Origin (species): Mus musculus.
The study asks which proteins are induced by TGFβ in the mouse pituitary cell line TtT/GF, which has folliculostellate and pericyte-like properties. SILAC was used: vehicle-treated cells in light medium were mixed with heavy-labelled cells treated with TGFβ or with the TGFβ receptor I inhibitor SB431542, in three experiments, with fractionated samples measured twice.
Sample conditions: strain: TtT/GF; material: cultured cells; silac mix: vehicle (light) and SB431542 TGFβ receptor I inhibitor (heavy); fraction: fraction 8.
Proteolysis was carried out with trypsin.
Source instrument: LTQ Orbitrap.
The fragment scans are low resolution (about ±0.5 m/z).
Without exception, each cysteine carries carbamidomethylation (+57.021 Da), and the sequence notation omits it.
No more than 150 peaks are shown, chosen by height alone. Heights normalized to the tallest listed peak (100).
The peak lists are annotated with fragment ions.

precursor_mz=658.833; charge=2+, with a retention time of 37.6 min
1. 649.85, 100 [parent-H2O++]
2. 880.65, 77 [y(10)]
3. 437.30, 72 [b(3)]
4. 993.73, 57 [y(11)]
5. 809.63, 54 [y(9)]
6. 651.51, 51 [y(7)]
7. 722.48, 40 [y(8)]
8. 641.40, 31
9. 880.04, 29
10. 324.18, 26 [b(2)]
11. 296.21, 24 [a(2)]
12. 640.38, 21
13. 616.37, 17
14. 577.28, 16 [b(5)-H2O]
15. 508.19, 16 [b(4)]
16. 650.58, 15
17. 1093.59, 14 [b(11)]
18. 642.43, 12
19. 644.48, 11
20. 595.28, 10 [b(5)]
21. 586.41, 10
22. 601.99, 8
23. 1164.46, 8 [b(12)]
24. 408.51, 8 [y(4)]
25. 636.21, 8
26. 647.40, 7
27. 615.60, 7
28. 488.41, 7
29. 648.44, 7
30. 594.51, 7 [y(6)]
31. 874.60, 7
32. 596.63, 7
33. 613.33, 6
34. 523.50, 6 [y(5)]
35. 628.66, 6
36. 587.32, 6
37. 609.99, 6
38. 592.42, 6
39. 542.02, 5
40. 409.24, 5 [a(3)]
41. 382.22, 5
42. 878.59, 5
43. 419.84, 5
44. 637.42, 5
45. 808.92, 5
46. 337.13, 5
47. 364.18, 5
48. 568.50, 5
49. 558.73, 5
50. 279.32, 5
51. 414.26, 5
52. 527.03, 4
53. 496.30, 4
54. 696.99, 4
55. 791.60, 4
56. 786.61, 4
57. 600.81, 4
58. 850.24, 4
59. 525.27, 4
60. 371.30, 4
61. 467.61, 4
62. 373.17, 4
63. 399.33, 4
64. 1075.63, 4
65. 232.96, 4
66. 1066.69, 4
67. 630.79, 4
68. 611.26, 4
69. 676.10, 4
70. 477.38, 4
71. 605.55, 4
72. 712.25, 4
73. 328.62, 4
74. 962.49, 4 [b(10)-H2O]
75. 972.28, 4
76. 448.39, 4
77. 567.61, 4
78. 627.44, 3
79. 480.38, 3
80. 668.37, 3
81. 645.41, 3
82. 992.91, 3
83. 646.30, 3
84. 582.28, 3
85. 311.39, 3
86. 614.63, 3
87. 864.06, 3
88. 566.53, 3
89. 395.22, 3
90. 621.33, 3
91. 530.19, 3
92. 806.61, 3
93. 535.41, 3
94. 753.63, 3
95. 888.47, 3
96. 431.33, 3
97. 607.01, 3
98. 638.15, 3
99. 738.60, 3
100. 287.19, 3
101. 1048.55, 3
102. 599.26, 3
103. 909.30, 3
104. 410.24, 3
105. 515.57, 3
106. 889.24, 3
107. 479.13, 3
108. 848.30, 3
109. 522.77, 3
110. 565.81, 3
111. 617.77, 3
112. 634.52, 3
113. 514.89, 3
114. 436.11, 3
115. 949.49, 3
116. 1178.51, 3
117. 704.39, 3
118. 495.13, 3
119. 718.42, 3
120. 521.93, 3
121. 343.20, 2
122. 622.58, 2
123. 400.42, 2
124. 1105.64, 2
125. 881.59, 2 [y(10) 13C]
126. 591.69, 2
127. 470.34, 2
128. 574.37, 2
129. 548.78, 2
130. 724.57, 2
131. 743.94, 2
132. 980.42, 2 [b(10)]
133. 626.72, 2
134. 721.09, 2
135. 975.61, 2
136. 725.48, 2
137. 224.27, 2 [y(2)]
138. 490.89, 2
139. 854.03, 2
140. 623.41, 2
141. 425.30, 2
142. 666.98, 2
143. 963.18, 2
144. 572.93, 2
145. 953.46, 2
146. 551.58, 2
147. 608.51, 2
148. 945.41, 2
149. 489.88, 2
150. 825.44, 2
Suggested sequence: CYIASAGADALAK[Label:13C(6)]
Est. probability: 99%
Modifications: a heavy SILAC label on K13
Share of listed intensity explained: 51%
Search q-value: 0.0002
Source protein: Striatin (Strn, O55106)
Residues: 765-777
Protein's organism: Mus musculus
Residues whose order the peaks leave open: C1-Y2